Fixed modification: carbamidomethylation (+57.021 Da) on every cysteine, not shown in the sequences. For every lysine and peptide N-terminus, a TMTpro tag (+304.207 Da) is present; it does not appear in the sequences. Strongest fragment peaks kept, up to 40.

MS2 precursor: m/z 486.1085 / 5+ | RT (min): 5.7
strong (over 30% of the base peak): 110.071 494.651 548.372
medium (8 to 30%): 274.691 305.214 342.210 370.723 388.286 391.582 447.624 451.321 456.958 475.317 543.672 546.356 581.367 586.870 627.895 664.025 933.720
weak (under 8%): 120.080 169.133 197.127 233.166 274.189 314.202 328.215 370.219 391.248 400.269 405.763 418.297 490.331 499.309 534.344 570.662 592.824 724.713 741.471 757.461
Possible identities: {"IGAHGKPVIFLHPK": 0.99}
Calculated monoisotopic mass: 2425.5143 Da
Matched intensity: 81%
Bond coverage: 12 of 13
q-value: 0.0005
Protein: Methylmalonyl-CoA epimerase, mitochondrial (MCEE, Q96PE7)
Species: Homo sapiens
Neutral mass: 2425.506 Da
Order not shown by the fragments: P7-V8
Identified fragments: 110.07 is imm(H), 120.08 is imm(F), 169.13 is internal PV-CO, 197.13 is internal PV, 274.69 is y2^2, 305.21 is tag ion, 342.21 is b4^2, 370.72 is b5^2, 391.25 is y4-NH3^2, 391.58 is b6^3, 418.30 is b1, 451.32 is y1, 456.96 is b8^3, 475.32 is b2, 490.33 is internal GK, 494.65 is b9^3, 543.67 is b10^3, 546.36 is b3, 548.37 is y2, 581.37 is b11^3, 586.87 is b6^2, 627.90 is y8^2, 741.47 is b9^2

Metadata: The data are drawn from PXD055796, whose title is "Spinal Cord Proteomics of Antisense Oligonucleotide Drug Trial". Sample origin: Homo sapiens. Digest: trypsin. Instrument and fragmentation method: Orbitrap Astral, HCD.